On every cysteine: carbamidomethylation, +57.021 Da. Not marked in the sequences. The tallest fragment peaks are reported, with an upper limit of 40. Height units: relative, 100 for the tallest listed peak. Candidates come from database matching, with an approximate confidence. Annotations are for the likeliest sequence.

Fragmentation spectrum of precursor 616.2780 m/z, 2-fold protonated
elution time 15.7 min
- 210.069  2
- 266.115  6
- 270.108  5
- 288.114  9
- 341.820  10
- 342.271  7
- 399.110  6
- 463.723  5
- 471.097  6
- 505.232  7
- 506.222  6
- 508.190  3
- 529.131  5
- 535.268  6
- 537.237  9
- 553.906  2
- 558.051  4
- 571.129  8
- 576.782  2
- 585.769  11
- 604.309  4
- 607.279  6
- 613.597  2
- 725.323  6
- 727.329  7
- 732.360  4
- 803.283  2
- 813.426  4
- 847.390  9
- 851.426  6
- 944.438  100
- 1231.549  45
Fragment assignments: 505.232 = y5; 604.309 = y6; 732.360 = y8; 847.390 = y9; 944.438 = y10; 537.237 = y11++; 288.114 = b3; 727.329 = b8; 463.723 = y10-H2O++; 270.108 = b3-H2O; 607.279 = precursor-H2O++; 1231.549 = precursor
Sequences that fit: {"TGEPDGAVSADGR": "near certain, 99%"}
Modifications: none | Intensity explained: 66% | Cleavages seen: 6 of 12 | From protein: Cobyric acid synthase (cobQ, A0A0H3C8A6) | Protein positions: 408-420 | Species: Caulobacter vibrioides | Specificity: one end was not made by the enzyme | Order not shown by the fragments: T1-G2, G6-A7, S9-R13

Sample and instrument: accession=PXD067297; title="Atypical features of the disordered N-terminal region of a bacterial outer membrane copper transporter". This one is from Caulobacter vibrioides NA1000. Sample details: strain: NA1000; medium: PYE. Digestion was done with trypsin. Mass spectrometer used: timsTOF Pro.